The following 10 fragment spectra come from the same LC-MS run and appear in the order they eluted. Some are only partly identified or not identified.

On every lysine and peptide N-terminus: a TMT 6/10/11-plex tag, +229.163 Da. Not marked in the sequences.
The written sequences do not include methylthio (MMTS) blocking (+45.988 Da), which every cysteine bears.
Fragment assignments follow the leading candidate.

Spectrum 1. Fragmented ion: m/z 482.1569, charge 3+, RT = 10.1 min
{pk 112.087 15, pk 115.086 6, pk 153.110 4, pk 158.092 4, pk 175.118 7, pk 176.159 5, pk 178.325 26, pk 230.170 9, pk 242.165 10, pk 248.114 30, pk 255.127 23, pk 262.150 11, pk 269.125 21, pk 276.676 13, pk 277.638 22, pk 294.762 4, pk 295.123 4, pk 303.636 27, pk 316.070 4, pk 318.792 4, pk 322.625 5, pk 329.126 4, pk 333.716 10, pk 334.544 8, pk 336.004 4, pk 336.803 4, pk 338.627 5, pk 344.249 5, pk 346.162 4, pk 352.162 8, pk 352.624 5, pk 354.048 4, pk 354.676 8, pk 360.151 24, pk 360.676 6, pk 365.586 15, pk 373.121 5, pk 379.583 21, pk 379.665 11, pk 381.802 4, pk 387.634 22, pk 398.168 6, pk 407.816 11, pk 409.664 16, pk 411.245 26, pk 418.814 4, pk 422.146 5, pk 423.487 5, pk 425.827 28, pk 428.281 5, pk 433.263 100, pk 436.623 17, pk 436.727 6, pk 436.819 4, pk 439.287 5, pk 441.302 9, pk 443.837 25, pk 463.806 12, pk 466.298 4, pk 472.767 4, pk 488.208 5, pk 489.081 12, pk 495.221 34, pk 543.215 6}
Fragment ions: -
Potential peptides: unknown

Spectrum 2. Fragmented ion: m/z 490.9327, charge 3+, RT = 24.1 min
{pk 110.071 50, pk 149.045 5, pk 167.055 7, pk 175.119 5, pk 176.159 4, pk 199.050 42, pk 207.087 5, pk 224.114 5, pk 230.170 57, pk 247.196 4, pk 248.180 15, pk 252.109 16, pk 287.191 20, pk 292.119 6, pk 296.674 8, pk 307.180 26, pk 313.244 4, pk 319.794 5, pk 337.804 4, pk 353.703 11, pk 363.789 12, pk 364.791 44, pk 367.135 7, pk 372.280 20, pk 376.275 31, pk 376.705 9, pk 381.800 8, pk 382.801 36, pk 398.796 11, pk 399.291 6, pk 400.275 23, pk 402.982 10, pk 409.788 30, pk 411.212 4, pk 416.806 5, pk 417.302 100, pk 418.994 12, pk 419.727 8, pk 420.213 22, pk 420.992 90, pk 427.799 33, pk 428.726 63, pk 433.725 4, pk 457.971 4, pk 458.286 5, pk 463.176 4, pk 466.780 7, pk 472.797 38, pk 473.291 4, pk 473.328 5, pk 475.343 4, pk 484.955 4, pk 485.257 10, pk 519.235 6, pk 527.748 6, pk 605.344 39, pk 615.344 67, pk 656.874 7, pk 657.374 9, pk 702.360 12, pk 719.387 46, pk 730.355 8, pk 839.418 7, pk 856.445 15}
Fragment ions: -
Potential peptides: no confident match

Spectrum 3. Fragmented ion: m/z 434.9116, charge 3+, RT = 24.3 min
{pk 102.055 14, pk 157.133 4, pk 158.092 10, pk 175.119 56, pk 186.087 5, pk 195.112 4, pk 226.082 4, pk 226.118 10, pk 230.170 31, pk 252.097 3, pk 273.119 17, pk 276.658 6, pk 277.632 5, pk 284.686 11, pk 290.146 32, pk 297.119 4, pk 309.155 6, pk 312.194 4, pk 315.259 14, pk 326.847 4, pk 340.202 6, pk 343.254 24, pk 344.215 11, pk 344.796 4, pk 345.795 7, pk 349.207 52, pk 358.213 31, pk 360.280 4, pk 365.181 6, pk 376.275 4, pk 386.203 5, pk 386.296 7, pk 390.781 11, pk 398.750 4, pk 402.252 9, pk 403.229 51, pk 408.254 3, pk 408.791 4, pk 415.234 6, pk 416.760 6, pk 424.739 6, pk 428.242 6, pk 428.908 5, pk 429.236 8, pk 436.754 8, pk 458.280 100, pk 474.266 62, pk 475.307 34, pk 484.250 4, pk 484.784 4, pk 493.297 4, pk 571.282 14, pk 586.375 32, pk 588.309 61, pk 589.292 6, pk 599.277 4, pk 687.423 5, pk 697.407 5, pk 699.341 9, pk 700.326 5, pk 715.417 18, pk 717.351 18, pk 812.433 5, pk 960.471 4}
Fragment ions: -
Potential peptides: none found

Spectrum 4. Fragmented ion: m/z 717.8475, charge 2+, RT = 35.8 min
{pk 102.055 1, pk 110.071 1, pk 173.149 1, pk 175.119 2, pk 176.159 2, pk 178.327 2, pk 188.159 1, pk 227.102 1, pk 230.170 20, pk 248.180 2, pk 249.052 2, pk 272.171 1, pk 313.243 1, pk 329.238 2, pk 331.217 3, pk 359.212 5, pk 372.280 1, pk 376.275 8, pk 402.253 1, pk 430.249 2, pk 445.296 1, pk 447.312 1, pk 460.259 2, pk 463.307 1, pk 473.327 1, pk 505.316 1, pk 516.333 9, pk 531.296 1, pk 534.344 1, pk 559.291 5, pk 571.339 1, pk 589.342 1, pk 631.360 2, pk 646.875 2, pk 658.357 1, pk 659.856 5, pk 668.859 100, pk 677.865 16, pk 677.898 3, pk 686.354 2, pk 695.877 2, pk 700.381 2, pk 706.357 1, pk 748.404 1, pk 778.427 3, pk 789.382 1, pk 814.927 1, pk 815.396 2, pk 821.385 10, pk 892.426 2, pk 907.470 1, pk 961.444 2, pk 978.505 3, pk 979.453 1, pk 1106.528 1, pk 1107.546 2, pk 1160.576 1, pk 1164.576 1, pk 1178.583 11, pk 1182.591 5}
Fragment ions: 102.06 is imm. E | 230.17 is whole tag | 331.22 is a1+ | 359.21 is b1+ | 376.28 is y1+ | 402.25 is a2+ | 430.25 is b2+ | 445.30 is y2-H3PO4+ | 516.33 is y3-H3PO4+ | 531.30 is a3+ | 559.29 is b3+ | 631.36 is y4-H3PO4+ | 668.86 is parent-H3PO4++ | 706.36 is b4+ | 778.43 is y5-H3PO4+ | 821.39 is b5+ | 892.43 is b6+ | 907.47 is y6-H3PO4+ | 961.44 is b7-H3PO4+ | 978.51 is y7-H3PO4+
Potential peptides:
1) EAEFDAS[Phospho]K - probable, 95%

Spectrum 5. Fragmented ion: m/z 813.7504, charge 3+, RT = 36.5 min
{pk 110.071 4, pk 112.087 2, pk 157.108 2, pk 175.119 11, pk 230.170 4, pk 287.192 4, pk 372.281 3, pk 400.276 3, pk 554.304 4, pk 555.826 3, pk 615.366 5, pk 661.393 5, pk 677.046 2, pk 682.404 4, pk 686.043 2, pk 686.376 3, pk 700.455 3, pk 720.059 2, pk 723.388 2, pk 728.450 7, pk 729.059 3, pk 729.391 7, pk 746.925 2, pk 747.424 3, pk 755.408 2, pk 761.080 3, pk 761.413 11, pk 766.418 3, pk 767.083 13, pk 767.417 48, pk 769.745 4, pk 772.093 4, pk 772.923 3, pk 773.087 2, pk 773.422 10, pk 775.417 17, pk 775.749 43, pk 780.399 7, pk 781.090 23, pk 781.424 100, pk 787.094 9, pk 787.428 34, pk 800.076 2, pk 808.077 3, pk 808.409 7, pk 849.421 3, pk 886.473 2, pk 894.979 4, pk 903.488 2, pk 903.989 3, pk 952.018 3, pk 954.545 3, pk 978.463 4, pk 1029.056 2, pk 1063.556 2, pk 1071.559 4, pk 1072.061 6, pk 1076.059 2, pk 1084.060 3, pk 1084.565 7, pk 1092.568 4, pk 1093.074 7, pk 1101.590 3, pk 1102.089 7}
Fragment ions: -
Potential peptides: unassigned

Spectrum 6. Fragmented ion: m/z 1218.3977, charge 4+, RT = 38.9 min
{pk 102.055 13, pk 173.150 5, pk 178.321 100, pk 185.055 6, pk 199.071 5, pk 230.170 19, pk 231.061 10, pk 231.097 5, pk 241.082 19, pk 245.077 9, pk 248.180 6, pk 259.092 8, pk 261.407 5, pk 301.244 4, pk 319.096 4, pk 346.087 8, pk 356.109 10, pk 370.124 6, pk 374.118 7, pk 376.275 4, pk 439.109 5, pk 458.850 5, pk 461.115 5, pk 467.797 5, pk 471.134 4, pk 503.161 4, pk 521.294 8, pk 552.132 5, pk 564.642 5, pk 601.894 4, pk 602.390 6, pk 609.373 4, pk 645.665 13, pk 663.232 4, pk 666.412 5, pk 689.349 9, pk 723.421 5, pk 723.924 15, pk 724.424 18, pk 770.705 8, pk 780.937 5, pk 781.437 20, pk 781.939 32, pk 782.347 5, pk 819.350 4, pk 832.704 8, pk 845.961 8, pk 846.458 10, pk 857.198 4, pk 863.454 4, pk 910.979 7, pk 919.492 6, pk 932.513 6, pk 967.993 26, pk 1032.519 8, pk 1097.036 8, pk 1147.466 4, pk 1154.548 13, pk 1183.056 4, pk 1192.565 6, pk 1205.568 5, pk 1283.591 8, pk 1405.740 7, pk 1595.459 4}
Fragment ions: -
Potential peptides: no reliable match

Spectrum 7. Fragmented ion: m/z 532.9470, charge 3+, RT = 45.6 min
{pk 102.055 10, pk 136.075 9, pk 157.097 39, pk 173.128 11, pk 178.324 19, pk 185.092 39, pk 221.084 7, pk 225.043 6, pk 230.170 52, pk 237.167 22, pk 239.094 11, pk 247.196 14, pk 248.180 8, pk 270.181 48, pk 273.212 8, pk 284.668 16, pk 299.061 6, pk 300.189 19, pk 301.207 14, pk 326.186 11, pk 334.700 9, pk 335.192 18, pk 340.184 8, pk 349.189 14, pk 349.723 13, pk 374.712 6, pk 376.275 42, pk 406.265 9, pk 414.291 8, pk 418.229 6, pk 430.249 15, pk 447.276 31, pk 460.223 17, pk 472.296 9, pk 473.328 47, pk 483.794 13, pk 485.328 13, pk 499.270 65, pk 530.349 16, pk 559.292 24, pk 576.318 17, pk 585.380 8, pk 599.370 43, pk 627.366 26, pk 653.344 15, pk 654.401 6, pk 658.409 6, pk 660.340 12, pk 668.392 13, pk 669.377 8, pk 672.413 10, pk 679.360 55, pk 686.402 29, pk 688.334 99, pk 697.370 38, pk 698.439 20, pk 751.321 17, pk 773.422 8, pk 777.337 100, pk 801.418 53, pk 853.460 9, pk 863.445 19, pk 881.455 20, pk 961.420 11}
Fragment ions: 102.06 is imm. E | 230.17 is whole tag | 237.17 is y2++ | 300.19 is y4-H3PO4++ | 349.72 is y5-H3PO4++ | 376.28 is y1+ | 406.27 is y6-H3PO4++ | 460.22 is b2+ | 473.33 is y2+ | 530.35 is y3+ | 559.29 is b3+ | 599.37 is y4-H3PO4+ | 660.34 is a4+ | 688.33 is b4+ | 698.44 is y5-H3PO4+ | 773.42 is a5+ | 801.42 is b5+
Potential peptides:
1) DDVELVS[Phospho]GPK - secure, 99%

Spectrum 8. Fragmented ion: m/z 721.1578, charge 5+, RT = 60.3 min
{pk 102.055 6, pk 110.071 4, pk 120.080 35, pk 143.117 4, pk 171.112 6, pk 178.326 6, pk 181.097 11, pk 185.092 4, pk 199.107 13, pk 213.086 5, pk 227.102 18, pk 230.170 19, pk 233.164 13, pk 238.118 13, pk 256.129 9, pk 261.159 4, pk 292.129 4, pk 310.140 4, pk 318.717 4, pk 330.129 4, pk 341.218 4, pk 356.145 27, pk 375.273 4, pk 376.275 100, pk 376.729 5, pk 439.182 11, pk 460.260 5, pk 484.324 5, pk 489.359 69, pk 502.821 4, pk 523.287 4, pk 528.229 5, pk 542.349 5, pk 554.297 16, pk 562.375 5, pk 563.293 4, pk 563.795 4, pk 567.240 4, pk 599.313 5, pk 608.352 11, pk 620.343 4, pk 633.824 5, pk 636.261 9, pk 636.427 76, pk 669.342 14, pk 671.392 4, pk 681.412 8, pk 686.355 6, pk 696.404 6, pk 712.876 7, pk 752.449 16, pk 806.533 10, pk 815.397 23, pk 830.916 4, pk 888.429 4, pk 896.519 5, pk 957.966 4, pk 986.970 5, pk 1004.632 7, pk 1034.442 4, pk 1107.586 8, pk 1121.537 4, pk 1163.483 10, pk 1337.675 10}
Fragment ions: -
Potential peptides: unknown

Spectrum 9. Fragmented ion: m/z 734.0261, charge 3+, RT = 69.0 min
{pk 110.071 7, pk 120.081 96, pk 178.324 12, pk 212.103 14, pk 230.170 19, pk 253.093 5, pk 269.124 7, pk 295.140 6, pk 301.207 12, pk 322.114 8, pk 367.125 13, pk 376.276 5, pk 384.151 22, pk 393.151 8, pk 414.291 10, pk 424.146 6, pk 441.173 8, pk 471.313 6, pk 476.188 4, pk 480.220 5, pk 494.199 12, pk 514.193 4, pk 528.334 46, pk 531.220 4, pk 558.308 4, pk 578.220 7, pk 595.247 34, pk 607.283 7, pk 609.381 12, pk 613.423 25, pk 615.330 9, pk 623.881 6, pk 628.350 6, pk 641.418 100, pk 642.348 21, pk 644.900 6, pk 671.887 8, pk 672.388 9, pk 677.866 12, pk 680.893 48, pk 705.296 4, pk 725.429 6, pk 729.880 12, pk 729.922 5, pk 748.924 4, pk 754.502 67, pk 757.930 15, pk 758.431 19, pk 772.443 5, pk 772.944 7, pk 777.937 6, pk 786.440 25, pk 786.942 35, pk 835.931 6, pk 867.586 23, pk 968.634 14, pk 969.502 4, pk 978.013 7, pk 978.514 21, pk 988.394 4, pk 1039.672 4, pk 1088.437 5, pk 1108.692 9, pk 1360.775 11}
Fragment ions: -
Potential peptides: none found

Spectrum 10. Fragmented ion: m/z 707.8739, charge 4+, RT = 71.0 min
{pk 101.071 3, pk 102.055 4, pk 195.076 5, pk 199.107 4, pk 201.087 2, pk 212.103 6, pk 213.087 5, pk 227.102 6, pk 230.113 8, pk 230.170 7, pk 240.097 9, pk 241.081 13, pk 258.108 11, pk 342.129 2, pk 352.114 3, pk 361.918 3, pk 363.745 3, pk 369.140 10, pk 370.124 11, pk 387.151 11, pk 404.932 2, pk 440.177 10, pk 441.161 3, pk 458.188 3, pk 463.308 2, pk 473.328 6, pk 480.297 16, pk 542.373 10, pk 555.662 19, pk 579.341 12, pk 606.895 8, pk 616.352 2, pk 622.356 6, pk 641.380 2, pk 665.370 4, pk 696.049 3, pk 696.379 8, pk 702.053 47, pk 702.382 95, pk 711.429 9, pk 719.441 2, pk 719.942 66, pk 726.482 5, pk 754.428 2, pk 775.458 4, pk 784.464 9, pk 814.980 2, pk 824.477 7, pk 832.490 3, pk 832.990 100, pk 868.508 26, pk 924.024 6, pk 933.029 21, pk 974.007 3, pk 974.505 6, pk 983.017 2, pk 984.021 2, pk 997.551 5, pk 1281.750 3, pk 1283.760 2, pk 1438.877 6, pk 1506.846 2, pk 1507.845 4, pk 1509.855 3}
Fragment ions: -
Potential peptides: no peptide assigned

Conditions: organism=Mus musculus. The study asks how the natural compound Corylin delays aging in mice, using proteome, phosphoproteome and lysine acetylome profiling of quadriceps, kidney and liver from male and female mice. Young, aged, and aged Corylin-treated mice are compared, with samples multiplexed by TMT 10-plex labeling alongside a pooled reference channel. These runs are the phosphoproteome part. Sample details: strain: C57BL/6J; material: quadriceps muscle; extract: TiO2 phosphopeptide enrichment (acetyl-lysine flow-through); sex: female; mixed groups: young, aged, aged + Corylin, pooled reference. Enzymatic digestion was performed using trypsin. The instrument was Orbitrap Fusion Lumos.